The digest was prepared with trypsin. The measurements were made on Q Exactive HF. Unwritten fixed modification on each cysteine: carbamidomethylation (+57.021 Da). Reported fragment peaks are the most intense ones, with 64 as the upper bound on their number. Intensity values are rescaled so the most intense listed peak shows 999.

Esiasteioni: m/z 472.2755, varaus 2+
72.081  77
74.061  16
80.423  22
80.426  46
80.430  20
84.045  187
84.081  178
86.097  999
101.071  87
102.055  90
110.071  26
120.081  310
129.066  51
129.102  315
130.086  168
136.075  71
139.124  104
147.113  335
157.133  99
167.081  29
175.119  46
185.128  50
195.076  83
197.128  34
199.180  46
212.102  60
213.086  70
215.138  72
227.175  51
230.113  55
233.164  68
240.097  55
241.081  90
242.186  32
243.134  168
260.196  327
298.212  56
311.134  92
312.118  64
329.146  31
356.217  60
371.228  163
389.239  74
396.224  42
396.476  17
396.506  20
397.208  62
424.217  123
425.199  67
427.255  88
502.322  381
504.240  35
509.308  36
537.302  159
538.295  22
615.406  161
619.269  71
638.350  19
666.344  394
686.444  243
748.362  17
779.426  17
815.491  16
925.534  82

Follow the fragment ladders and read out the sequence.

The 2+ precursor ion, m/z 472.2755, has neutral mass 942.536 Da.

y ladder as read from the C-terminus, with water plus a proton (19.018) as the base:
y1 147.113: +128.095 = K
y2 260.196: +113.083 = L/I
y3 389.239: +129.043 = E
y4 502.322: +113.083 = L/I
y5 615.406: +113.084 = L/I
y6 686.444: +71.038 = A
y7 815.491: +129.047 = E
What is left from the last y ion to MH+: 128.05 = Q

QEALLEIK matches; calculated mass 942.539 Da. Caveat: nothing in these steps tells L from I.

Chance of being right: 0.99
Identified fragments: 86.097 Imm-L/I, 666.344 b6-H2O, 502.322 y4, 147.113 y1, 260.196 y2, 129.102 y1-H2O, 686.444 y6, 84.045 Imm-E-H2O, 84.081 Imm-K-NH3, 243.134 LE internal, 130.086 y1-NH3, 371.228 y3-H2O, 615.406 y5, 537.302 b5-H2O, 424.217 b4-H2O, 157.133 AL-CO internal, 311.134 b3-H2O, 241.081 b2-NH3, 102.055 Imm-E, 427.255 EALL internal, 101.071 a1, 389.239 y3, 215.138 LE-CO internal, 425.199 b4-NH3, 312.118 b3-NH3, 356.217 LLE internal, 298.212 ALL internal, 230.113 a2, 240.097 b2-H2O, 227.175 LL internal, 185.128 AL internal, 199.180 LL-CO internal, 242.186 y2-H2O, 329.146 b3, 779.426 b7-H2O, 815.491 y7